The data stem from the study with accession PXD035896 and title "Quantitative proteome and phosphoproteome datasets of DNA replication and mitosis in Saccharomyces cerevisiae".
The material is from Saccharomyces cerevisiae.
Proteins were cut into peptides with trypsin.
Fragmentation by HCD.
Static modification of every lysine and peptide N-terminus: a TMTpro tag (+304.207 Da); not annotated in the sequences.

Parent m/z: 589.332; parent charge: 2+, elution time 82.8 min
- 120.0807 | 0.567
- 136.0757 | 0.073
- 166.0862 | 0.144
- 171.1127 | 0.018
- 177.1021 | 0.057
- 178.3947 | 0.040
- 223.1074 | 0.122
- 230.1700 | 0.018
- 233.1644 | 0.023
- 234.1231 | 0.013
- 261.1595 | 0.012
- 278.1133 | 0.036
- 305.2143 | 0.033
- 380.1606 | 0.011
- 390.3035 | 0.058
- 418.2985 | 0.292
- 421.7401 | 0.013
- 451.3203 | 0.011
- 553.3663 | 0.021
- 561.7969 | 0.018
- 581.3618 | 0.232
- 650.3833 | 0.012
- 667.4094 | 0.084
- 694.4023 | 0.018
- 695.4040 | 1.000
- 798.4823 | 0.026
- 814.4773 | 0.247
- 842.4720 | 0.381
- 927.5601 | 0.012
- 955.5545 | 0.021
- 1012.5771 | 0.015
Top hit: LYNFLGF 99%
PTMs: only the fixed ones | Matched intensity: 93% | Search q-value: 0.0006 | Taxon: Saccharomyces cerevisiae | Order not fixed by the main ion series: none
Ion assignments:
- 120.0807 | 0.567 Imm-F
- 136.0757 | 0.073 Imm-Y
- 166.0862 | 0.144 y1
- 171.1127 | 0.018 LG internal
- 177.1021 | 0.057 ?
- 178.3947 | 0.040 ?
- 223.1074 | 0.122 y2
- 230.1700 | 0.018 ?
- 233.1644 | 0.023 FL-CO internal
- 234.1231 | 0.013 ?
- 261.1595 | 0.012 FL internal
- 278.1133 | 0.036 YN internal
- 305.2143 | 0.033 whole tag
- 380.1606 | 0.011 ?
- 390.3035 | 0.058 a1
- 418.2985 | 0.292 b1
- 421.7401 | 0.013 ?
- 451.3203 | 0.011 ?
- 553.3663 | 0.021 a2
- 561.7969 | 0.018 ?
- 581.3618 | 0.232 b2
- 650.3833 | 0.012 ?
- 667.4094 | 0.084 a3
- 694.4023 | 0.018 ?
- 695.4040 | 1.000 b3
- 798.4823 | 0.026 ?
- 814.4773 | 0.247 a4
- 842.4720 | 0.381 b4
- 927.5601 | 0.012 a5
- 955.5545 | 0.021 b5
- 1012.5771 | 0.015 b6